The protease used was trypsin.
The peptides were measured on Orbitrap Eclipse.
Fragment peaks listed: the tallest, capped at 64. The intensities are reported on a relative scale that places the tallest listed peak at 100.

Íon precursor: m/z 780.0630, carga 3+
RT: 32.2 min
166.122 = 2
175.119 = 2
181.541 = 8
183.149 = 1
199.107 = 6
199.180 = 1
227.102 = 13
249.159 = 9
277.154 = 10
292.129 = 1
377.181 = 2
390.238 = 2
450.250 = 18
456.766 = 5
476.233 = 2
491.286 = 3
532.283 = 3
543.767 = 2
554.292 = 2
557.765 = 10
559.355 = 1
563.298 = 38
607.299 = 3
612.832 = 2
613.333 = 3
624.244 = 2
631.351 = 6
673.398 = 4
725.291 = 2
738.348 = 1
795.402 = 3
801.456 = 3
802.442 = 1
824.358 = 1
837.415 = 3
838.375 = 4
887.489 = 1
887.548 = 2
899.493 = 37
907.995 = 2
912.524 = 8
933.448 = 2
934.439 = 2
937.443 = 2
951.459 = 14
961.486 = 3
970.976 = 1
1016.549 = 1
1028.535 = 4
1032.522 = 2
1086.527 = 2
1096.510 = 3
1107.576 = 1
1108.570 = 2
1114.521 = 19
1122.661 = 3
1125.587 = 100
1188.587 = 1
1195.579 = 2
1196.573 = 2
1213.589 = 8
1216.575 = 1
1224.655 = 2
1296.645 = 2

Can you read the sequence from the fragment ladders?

Given a precursor m/z of 780.0630 and a charge of 3+, the neutral mass equals 2337.167 Da.

We read the y series from the C-terminus, starting from water plus a proton (19.018):
y1 175.119: +156.101 = R
y 559.355: +384.236 = an unresolved gap
y 673.398: +114.043 = N
y 802.442: +129.044 = E
y 899.493: +97.051 = P
y 1028.535: +129.042 = E
y 1125.587: +97.052 = P
y 1224.655: +99.068 = V
Delta mass, final y ion to intact peptide (MH+): 1113.52 = an unresolved gap

The b ions, taken from the N-terminus, build up from a proton (1.007):
b2 277.154: +276.147 = tentatively L/I + Y, order unknown
b3 390.238: +113.084 = L/I
b4 491.286: +101.048 = T
b6 738.348: +247.062 = tentatively C(+57.02) + S, order unknown
b7 837.415: +99.067 = V
b8 951.459: +114.044 = N
b9 1114.521: +163.062 = Y
b10 1213.589: +99.068 = V

Result: <276.147>LT<247.062>VNYVPEPEN<384.236>R, incomplete where a mass is shown. L stands for leucine or isoleucine, which have the same mass.

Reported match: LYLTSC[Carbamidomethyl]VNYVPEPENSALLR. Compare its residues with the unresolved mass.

276.147 = LY (calculated 276.147)
247.062 = SC[Carbamidomethyl] (calculated 247.063)
384.236 = SALL (calculated 384.237)
The whole peptide comes to 2337.167 Da, against 2337.167 measured.

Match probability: 99%
Peak annotations:
175.119	y1
559.355	y5
673.398	y6
802.442	y7
899.493	y8
450.250	y8^2
1028.535	y9
1125.587	y10
563.298	y10^2
1224.655	y11
612.832	y11^2
277.154	b2
390.238	b3
491.286	b4
738.348	b6
837.415	b7
951.459	b8
1114.521	b9
1213.589	b10
1107.576	y10-H2O
1108.570	y10-NH3
554.292	y10-H2O^2
933.448	b8-H2O
934.439	b8-NH3
1096.510	b9-H2O
1195.579	b10-H2O
1196.573	b10-NH3
249.159	a2
1086.527	a9
199.107	internal-PE-CO
227.102	internal-PE
377.181	internal-VNY
613.333	y11^2 M+1